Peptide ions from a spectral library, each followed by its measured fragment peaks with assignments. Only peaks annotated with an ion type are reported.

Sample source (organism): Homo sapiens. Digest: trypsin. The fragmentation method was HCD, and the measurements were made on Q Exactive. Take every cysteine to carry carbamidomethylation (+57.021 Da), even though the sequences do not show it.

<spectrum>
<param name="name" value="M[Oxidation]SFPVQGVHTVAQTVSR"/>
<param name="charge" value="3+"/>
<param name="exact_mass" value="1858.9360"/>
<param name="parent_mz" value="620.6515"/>
<peak_mz>110.071 112.086 120.080 157.109 158.092 169.133 171.076 175.118 186.087 197.127 207.079 211.118 235.074 239.114 245.126 318.144 325.186 382.143 382.207 590.329 599.319 614.647 632.841 633.337 661.360 691.384 730.904 731.398 739.905 760.430 813.440 861.476 998.534 1154.625</peak_mz>
<height>87 16 100 8 17 28 18 57 8 12 17 9 43 7 8 15 8 29 9 9 14 16 8 14 20 7 7 8 87 17 19 28 26 12</height>
<label>"imm. H" "imm. R-NH3" "imm. F" "y1-H2O" "y1-NH3" "int(PV-CO)" "b2-CH4SO" "y1" "int(QG)" "int(PV)" "a2" "int(HT-CO)" "b2" "int(HT)" "y2-NH3" "b3-CH4SO" "int(PVQ)" "b3" "int(PVQG)" "y5" "prec-CH4SO+++" "prec-H2O+++" "y12-H2O++" "y12-NH3++" "y6" "y13++" "y14-H2O++" "y14-NH3++" "y14++" "y7" "y15++" "y8" "y9" "y11"</label>
</spectrum>
Match probability: 99%